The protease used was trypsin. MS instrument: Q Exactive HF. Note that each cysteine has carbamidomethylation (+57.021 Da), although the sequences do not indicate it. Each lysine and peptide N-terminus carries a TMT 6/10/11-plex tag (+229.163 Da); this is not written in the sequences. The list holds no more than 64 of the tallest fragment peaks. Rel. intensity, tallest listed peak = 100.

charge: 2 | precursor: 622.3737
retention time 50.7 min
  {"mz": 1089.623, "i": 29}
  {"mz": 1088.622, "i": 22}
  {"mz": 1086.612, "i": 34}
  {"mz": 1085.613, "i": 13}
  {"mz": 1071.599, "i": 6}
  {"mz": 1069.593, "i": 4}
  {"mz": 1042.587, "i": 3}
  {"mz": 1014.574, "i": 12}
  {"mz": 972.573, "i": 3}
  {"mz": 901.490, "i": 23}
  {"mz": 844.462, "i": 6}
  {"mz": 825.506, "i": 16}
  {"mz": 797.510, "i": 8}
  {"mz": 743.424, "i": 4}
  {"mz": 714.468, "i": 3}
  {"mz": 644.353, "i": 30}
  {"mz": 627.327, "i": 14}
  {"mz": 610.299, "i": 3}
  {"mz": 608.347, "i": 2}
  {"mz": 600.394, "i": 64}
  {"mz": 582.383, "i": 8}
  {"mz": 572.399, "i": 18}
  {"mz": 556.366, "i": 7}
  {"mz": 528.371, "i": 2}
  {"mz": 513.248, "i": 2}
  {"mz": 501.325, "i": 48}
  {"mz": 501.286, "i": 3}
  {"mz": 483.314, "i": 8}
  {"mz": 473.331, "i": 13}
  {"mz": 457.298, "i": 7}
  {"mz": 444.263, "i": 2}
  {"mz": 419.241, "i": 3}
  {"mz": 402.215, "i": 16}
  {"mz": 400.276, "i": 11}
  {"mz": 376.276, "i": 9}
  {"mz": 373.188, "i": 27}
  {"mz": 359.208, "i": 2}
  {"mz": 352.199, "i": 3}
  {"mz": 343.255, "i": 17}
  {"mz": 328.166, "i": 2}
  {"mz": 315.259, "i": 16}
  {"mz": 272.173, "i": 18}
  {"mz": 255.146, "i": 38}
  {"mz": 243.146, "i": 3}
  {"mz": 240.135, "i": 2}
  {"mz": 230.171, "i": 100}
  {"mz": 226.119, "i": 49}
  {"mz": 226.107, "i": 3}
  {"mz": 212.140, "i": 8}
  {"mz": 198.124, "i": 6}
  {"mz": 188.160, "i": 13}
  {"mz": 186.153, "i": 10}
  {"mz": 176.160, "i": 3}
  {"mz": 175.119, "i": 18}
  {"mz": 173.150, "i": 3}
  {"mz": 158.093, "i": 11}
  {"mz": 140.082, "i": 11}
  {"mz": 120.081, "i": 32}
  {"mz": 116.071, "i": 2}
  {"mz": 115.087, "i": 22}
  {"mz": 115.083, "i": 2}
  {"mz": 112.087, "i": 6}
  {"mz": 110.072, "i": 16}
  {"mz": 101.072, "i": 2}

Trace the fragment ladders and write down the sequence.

Neutral mass 1242.733 Da (precursor m/z 622.3737, 2+).

y ions, from the C-terminus, starting at water plus a proton (19.018):
y1 175.119: +156.101 = R
y2 272.173: +97.054 = P
y3 419.241: +147.068 = F
y5 644.353: +225.112 = a gap that fits P + Q (order open)
y6 743.424: +99.071 = V
y7 844.462: +101.038 = T
y8 901.490: +57.028 = G
What is left from the last y ion to MH+: 342.25 = L/I with the terminal +229.16

b ions: N-terminus first, starting mass one proton (1.007):
b1 343.255: +342.248 = L/I with the terminal +229.16
b2 400.276: +57.021 = G
b3 501.325: +101.049 = T
b4 600.394: +99.069 = V
b6 825.506: +225.112 = a gap that fits P + Q (order open)
b7 972.573: +147.067 = F
The gap from the last b ion to the whole peptide (MH+, less water) is 253.16, which corresponds to a gap that fits P + R (order open)

Sequence with mass gaps: LGTV[225.112 Da]FPR. L is written for L/I.

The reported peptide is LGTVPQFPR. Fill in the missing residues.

225.112 = PQ (calculated 225.111)
The whole peptide comes to 1242.729 Da, against 1242.733 measured.

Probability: 99%
Explained peaks: 101.072 immonium Q | 112.087 immonium R-NH3 | 120.081 immonium F | 158.093 y1-NH3 | 175.119 y1 | 198.124 internal-PQ-CO | 226.119 internal-PQ | 230.171 whole tag | 255.146 y2-NH3 | 272.173 y2 | 315.259 a1 | 343.255 b1 | 373.188 internal-PQF | 400.276 b2 | 402.215 y3-NH3 | 419.241 y3 | 473.331 a3 | 483.314 b3-H2O | 501.325 b3 | 572.399 a4 | 582.383 b4-H2O | 600.394 b4 | 627.327 y5-NH3 | 644.353 y5 | 743.424 y6 | 797.510 a6 | 825.506 b6 | 844.462 y7 | 901.490 y8 | 972.573 b7